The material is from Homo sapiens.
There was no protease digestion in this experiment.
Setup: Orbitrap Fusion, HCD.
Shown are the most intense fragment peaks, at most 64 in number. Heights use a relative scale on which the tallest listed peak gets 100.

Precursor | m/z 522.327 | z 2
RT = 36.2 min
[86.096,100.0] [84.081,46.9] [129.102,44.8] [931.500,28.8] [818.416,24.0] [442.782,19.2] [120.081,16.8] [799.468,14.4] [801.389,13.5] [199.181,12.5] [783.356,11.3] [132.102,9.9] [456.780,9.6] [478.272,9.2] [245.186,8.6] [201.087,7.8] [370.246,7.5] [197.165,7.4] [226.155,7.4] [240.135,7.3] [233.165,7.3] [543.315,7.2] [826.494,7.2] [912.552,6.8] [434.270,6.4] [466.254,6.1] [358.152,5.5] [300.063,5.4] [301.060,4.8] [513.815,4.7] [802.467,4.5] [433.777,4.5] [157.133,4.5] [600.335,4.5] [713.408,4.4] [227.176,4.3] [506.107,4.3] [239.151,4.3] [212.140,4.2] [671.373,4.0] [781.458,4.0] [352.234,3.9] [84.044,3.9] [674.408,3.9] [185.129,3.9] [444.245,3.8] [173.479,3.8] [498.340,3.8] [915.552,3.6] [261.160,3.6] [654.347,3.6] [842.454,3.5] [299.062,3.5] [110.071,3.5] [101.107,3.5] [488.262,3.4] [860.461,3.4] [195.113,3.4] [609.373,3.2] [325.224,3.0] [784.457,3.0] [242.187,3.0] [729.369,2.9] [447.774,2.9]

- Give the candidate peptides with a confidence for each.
  KIQKETALL
How sure: 99%

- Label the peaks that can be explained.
  imm(L/I) = 86.096 | imm(K-NH3) = 84.081 | b7 = 799.468 | y1 = 132.102 | b8^2 = 456.780 | y2 = 245.186 | b3 = 370.246 | b8 = 912.552 | prec-NH3^2 = 513.815 | y7 = 802.467 | y2-H2O = 227.176 | b7-H2O = 781.458 | b3-H2O = 352.234 | imm(E-H2O) = 84.044 | y6 = 674.408 | b4 = 498.340 | y8 = 915.552 | a1 = 101.107 | b5-H2O = 609.373 | y7-H2O = 784.457 | b2 = 242.187 | b8-H2O^2 = 447.774

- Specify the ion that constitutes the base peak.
  m/z 86.096 is due to imm(L/I), that is, the immonium ion of leucine or isoleucine.